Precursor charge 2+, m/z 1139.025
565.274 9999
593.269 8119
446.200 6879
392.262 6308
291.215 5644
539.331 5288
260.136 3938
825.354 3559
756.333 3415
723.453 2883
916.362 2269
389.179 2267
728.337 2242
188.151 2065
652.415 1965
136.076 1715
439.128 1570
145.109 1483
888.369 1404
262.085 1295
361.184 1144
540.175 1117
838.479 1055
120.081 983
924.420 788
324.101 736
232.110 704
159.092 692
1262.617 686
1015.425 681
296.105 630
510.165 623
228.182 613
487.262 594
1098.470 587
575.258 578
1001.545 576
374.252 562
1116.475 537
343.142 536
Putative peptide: [iTRAQ4plex]-DEGFYC[Carbamidomethyl]VTC[Carbamidomethyl]YDALFTK[iTRAQ4plex]
Conf.: very high
Other contenders: n/a
Mods: an iTRAQ 4-plex tag on the N-terminus, carbamidomethylation on C6, carbamidomethylation on C9 and an iTRAQ 4-plex tag on K16
Chemical formula: C97[13C]6H149N21[15N]2O31S2
Monoisotopic mass: 2276.0373 Da
Backbone bonds with an ion: 15 of 15
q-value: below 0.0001
Source protein: Four and a half LIM domains 4 (Fhl4, Q8CDC8)
Protein positions: 144-159
Taxon: Mus musculus
Precursor neutral mass: 2276.035 Da
Order not shown by the fragments: none
Peak assignments: {"565.274": "a4", "593.269": "b4", "446.200": "b3", "392.262": "y2", "291.215": "y1", "539.331": "y3", "260.136": "b1", "756.333": "b5", "723.453": "y5", "916.362": "b6", "389.179": "b2", "728.337": "a5", "652.415": "y4", "136.076": "imm. Y", "439.128": "C[Carbamidomethyl]YD internal", "145.109": "cleaved tag", "888.369": "a6", "262.085": "TC[Carbamidomethyl] internal", "361.184": "a2", "540.175": "TC[Carbamidomethyl]YD internal", "838.479": "y6", "120.081": "imm. F", "324.101": "YC[Carbamidomethyl] internal", "1262.617": "y9", "1015.425": "b7", "296.105": "YC[Carbamidomethyl]-CO internal", "510.165": "C[Carbamidomethyl]YDA internal", "1098.470": "b8-H2O", "575.258": "b4-H2O", "1001.545": "y7", "374.252": "y2-H2O", "1116.475": "b8"}

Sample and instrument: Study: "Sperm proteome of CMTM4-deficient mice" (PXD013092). Sample origin: Mus musculus. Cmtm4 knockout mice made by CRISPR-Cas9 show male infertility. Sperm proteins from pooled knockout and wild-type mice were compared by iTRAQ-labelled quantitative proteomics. Recorded for this sample: material: sperm; itraq mix: Cmtm4 knockout and wild type. Enzyme used for proteolysis: trypsin. Analysis was carried out on Q Exactive.